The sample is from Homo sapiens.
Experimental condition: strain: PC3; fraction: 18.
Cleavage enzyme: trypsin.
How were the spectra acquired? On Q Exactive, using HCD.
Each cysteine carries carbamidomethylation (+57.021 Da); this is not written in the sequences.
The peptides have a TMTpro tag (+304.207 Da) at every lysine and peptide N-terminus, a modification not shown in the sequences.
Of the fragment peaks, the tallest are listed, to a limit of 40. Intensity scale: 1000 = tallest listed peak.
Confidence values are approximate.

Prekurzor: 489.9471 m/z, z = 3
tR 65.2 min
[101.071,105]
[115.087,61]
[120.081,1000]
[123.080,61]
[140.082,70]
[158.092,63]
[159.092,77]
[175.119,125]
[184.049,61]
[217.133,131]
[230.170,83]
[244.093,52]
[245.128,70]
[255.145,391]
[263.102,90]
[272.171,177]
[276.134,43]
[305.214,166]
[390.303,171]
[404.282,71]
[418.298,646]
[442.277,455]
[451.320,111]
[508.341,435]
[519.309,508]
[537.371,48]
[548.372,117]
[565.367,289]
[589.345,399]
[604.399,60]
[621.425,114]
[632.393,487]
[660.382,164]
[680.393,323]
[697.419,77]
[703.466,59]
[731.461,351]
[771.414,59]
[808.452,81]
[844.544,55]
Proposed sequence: LFDQAFGLPR - high
Modifications: only the fixed ones; Chemical formula: C63[13C]7H107N15[15N]2O17; Intensity explained: 61%; Bond coverage: 8 of 9; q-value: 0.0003; From protein: Heat shock protein beta-1 (HSPB1, P04792); Organism: Homo sapiens; Precursor neutral mass: 1466.819 Da; Residues the ladder does not order: G7-L8
Annotated peaks:
[101.071,105] imm Q
[115.087,61] ?
[120.081,1000] imm F
[123.080,61] ?
[140.082,70] ?
[158.092,63] y1-NH3
[159.092,77] ?
[175.119,125] y1
[184.049,61] ?
[217.133,131] ?
[230.170,83] ?
[244.093,52] int. DQ
[245.128,70] ?
[255.145,391] y2-NH3
[263.102,90] int. FD
[272.171,177] y2
[276.134,43] int. AFG
[305.214,166] tag ion
[390.303,171] a1
[404.282,71] ?
[418.298,646] b1
[442.277,455] y4
[451.320,111] ?
[508.341,435] ?
[519.309,508] ?
[537.371,48] a2
[548.372,117] ?
[565.367,289] b2
[589.345,399] y5
[604.399,60] ?
[621.425,114] ?
[632.393,487] ?
[660.382,164] y6
[680.393,323] b3
[697.419,77] ?
[703.466,59] ?
[731.461,351] ?
[771.414,59] y7-NH3
[808.452,81] b4
[844.544,55] ?